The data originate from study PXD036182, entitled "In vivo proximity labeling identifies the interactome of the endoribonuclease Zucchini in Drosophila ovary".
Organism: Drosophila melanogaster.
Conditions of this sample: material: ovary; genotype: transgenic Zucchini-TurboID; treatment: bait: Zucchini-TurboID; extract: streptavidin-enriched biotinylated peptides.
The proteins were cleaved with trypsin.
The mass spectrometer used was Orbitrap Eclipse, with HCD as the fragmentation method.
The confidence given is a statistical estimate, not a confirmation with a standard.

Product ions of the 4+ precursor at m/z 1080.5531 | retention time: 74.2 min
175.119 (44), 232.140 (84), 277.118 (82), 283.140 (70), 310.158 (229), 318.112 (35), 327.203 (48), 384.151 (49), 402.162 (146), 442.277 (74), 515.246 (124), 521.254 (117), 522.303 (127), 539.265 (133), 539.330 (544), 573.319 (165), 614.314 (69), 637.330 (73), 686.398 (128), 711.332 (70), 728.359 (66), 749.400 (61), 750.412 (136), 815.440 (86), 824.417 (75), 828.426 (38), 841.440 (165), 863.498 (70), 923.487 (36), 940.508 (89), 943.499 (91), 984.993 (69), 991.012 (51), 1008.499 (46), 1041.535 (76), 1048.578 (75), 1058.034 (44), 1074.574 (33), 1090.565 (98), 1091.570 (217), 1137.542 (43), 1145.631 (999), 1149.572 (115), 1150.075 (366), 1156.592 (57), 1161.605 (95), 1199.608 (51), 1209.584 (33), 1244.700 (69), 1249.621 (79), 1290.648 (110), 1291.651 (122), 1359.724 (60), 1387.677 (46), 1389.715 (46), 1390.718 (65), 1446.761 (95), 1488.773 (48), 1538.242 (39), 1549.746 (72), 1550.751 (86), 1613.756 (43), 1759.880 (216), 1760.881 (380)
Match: LSPNTQKC[+57.0215]LKEDIQANQLVMGEFEVSDVPGQIIDYIAR
Match probability: 90%
PTMs: carbamidomethylation on C8; Molecular formula: C188H304N50O62S2; Share of listed intensity explained: 34%; Bonds covered: 17 of 37; Protein: Transmembrane emp24 domain-containing protein bai (bai, Q8SXY6); Position in protein: 25-62; Organism: Drosophila melanogaster; Precursor neutral mass: 4318.183 Da
Fragment ions:
175.119 44 y1
232.140 84 ?
277.118 82 ?
283.140 70 int(PGQ)
310.158 229 ?
318.112 35 int(MGE)
327.203 48 ?
384.151 49 ?
402.162 146 ?
442.277 74 ?
515.246 124 ?
521.254 117 ?
522.303 127 y4
539.265 133 ?
539.330 544 ?
573.319 165 y10 2+
614.314 69 b16 3+
637.330 73 y5
686.398 128 ?
711.332 70 ?
728.359 66 ?
749.400 61 ?
750.412 136 y6
815.440 86 ?
824.417 75 ?
828.426 38 b14 2+
841.440 165 ?
863.498 70 y7
923.487 36 ?
940.508 89 ?
943.499 91 ?
984.993 69 b17 2+
991.012 51 ?
1008.499 46 ?
1041.535 76 b18 2+
1048.578 75 y9
1058.034 44 ?
1074.574 33 ?
1090.565 98 ?
1091.570 217 ?
1137.542 43 ?
1145.631 999 y10
1149.572 115 ?
1150.075 366 ?
1156.592 57 b20 2+
1161.605 95 ?
1199.608 51 ?
1209.584 33 ?
1244.700 69 y11
1249.621 79 b22 2+
1290.648 110 ?
1291.651 122 ?
1359.724 60 y12
1387.677 46 b24 2+
1389.715 46 ?
1390.718 65 ?
1446.761 95 y13
1488.773 48 ?
1538.242 39 b27 2+
1549.746 72 ?
1550.751 86 ?
1613.756 43 ?
1759.880 216 ?
1760.881 380 ?